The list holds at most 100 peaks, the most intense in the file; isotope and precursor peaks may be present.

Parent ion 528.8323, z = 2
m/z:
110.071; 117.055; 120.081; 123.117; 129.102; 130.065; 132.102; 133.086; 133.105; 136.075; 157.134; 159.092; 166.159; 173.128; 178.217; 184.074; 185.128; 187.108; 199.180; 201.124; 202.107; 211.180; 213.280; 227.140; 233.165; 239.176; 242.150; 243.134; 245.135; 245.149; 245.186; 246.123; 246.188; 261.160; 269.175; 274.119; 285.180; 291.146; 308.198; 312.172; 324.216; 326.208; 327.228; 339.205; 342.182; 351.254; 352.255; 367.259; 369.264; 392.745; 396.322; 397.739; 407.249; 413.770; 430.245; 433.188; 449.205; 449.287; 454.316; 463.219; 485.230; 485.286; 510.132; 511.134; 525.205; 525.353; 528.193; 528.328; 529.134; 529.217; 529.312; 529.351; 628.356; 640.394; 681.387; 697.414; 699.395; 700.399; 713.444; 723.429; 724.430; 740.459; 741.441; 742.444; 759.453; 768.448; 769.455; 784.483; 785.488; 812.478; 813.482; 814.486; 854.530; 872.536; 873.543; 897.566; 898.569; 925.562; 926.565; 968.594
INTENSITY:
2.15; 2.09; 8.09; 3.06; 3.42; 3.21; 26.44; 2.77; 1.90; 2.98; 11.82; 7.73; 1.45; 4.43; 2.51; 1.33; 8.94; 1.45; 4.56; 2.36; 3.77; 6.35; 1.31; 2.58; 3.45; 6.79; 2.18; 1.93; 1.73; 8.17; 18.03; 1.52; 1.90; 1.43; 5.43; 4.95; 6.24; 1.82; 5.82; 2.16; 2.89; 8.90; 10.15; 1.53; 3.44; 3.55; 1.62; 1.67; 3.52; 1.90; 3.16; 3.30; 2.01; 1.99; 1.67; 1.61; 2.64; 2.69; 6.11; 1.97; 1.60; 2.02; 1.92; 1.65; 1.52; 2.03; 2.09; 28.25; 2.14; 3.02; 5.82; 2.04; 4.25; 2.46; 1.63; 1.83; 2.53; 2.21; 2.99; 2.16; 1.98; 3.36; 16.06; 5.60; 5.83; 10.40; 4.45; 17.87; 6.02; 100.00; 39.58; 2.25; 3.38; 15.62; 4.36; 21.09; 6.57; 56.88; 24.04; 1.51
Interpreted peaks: 132.102: y1 +L; 245.186: y2 +L; 759.453: y6; 872.536: y7 +L; 185.128: b2 +AL; 454.316: b4 +LR; 640.394: b5 +W; 741.441: b6 +T; 812.478: b7 +A; 925.562: b8 +L; 854.530: y7-H2O; 968.594: y8-NH3; 723.429: b6-H2O; 397.739: b7-H2O(2+); 157.134: a2; 713.444: a6; 784.483: a7; 897.566: a8; 159.092: W immonium; 133.105: y1 M+1; 246.188: y2 M+1; 724.430: b6-H2O M+1; 742.444: b6 M+1; 785.488: a7 M+1; 813.482: b7 M+1; 814.486: b7 M+2; 873.543: y7 M+1; 898.569: a8 M+1; 926.565: b8 M+1
Top candidate: ALLRWTALL (0.99)
Modified residues: none; Precursor mass error: +0.8 ppm; Intensity explained: 62%; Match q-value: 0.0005

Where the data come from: Organism: Homo sapiens. Protease treatment was omitted before the peptides were measured. Instrument = Orbitrap Fusion Lumos; fragmentation = HCD.